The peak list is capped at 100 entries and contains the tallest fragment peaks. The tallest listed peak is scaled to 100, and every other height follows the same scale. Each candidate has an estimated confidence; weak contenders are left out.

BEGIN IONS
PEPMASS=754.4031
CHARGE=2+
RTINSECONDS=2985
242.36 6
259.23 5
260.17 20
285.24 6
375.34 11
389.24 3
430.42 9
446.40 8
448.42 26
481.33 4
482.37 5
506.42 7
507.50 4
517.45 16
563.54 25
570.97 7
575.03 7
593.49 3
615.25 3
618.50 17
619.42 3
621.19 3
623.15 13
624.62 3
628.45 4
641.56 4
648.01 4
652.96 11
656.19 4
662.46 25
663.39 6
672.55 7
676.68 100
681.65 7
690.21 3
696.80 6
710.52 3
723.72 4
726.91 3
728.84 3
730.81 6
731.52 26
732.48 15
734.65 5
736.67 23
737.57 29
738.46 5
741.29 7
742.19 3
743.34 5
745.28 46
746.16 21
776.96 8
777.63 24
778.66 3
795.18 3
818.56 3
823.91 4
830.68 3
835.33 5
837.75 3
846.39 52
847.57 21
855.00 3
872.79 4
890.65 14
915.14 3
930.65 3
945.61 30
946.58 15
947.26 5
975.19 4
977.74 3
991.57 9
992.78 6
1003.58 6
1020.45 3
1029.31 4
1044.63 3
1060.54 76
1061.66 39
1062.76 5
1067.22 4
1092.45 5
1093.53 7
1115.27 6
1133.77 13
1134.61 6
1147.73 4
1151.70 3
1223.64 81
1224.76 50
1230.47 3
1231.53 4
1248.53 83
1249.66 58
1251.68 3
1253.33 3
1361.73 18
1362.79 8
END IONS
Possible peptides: {"GVKYDVDLTAADLK": 0.99}
PTMs: none
Theoretical neutral mass: 1506.7930 Da
Mass error: -0.9 ppm
Explained intensity: 73%
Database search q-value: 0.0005
Protein's organism: Butyrivibrio fibrisolvens
Stretches of unproven order: G1-V2
Labelled peaks: y2-H2O at 242.36; y2 at 260.17; b3 at 285.24; y3 at 375.34; b4-H2O at 430.42; y4 at 446.40; b4 at 448.42; y5 at 517.45; b5 at 563.54; y6 at 618.50; y6 M+1 at 619.42; b6 at 662.46; b6 M+1 at 663.39; y12 2+ at 676.68; y7 at 731.52; y7 M+1 at 732.48; precursor-H2O 2+ at 745.28; b7 at 777.63; b7 M+1 at 778.66; y8 at 846.39; y8 M+1 at 847.57; b8 at 890.65; y9 at 945.61; y9 M+1 at 946.58; b9 at 991.57; b10-H2O at 1044.63; y10 at 1060.54; y10 M+1 at 1061.66; b11 at 1133.77; b11 M+1 at 1134.61; y11 at 1223.64; y11 M+1 at 1224.76; b12 at 1248.53; b12 M+1 at 1249.66; b13 at 1361.73; b13 M+1 at 1362.79

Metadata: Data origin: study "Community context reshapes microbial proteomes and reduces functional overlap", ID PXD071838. The enzyme used for digestion was trypsin. How were the ions fragmented? By CID. Fragment masses are of low resolution, good to about 0.5 m/z.